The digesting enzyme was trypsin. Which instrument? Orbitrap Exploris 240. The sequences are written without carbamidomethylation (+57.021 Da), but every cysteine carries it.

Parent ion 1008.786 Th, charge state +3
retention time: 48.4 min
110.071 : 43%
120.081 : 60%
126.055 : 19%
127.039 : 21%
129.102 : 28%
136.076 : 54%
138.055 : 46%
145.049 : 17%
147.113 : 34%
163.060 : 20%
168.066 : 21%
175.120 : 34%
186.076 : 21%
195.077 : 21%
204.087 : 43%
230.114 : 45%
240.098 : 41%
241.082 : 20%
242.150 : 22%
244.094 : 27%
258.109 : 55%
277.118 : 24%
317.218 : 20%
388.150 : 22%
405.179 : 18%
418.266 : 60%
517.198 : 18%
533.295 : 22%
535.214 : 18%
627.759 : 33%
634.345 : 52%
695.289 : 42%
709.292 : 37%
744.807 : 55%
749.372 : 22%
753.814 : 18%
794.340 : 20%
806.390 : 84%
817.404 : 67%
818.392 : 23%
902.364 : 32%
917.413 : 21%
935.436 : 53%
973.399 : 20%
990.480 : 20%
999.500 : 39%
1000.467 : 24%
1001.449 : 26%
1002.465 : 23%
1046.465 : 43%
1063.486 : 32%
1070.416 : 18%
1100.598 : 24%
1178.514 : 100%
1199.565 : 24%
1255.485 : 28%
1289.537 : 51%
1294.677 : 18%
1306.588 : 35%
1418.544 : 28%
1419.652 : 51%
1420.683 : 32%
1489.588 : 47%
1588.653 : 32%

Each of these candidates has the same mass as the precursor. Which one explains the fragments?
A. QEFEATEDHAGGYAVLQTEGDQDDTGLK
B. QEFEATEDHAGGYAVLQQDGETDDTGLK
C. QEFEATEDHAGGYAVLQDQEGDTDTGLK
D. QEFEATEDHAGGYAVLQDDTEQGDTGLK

C: QEFEATEDHAGGYAVLQDQEGDTDTGLK.

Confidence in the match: almost certain
Annotation: 110.071 (imm H) | 120.081 (imm F) | 129.102 (y1-H2O) | 136.076 (imm Y) | 147.113 (y1) | 230.114 (a2) | 240.098 (b2-H2O) | 241.082 (b2-NH3) | 242.150 (internal LQ) | 244.094 (internal QD) | 258.109 (b2) | 277.118 (internal EF) | 317.218 (y3) | 388.150 (b3-NH3) | 405.179 (b3) | 418.266 (y4) | 517.198 (b4-NH3) | 533.295 (y5) | 535.214 (b9-H2O++) | 627.759 (b12-H2O++) | 634.345 (y6) | 709.292 (b13-H2O++) | 744.807 (b14-H2O++) | 749.372 (y7) | 753.814 (b14++) | 794.340 (b15-H2O++) | 806.390 (y8) | 917.413 (y9-H2O) | 935.436 (y9) | 1046.465 (y10-NH3) | 1063.486 (y10) | 1070.416 (b9-NH3) | 1178.514 (y11) | 1255.485 (b12-NH3) | 1289.537 (y12-NH3) | 1306.588 (y12) | 1418.544 (b13-NH3) | 1419.652 (y13) | 1489.588 (b14-NH3) | 1588.653 (b15-NH3)